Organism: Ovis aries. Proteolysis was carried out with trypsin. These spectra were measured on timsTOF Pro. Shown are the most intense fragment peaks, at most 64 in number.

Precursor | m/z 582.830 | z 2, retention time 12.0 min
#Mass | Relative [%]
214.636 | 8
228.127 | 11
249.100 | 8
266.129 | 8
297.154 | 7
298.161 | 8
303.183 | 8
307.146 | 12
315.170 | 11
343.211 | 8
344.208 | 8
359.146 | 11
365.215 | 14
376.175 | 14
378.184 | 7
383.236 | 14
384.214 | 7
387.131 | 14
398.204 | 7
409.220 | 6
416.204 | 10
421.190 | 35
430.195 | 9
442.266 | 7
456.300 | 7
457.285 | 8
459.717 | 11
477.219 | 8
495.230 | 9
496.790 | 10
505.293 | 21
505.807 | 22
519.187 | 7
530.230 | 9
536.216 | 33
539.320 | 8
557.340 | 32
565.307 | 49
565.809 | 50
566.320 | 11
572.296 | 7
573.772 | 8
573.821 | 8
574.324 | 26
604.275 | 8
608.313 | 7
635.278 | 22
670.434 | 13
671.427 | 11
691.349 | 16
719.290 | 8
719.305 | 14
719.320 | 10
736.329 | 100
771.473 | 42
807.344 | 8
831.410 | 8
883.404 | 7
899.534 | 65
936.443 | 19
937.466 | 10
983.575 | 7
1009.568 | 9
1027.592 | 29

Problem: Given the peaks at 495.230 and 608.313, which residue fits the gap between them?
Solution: Measured gap 113.083 versus residue mass 113.084: a match to leucine or isoleucine (L/I).

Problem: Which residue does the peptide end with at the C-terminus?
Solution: Residue: arginine (R).

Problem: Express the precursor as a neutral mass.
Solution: 1163.645 Da; that is (m/z − 1.00728) times 2.

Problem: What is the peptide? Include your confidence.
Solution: HQQTITIPAR
Probability correct: 99%
Competing matches: none

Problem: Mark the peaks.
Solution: {"899.534": "y8", "771.473": "y7", "557.340": "y5", "1027.592": "y9", "574.324": "precursor-17^2+", "505.293": "y9-18^2+", "691.349": "b6-18", "376.175": "b3-18", "670.434": "y6", "495.230": "b4", "1009.568": "y9-18", "266.129": "b2", "249.100": "b2-17", "539.320": "y5-18", "477.219": "b4-18", "573.821": "precursor-18^2+", "343.211": "y3", "608.313": "b5", "456.300": "y4"}
Looks chimeric with: INSITVDNC(cam)K [z=2] - y2 307.146, y3 421.190, y4 536.216, y6 736.329, y8 936.443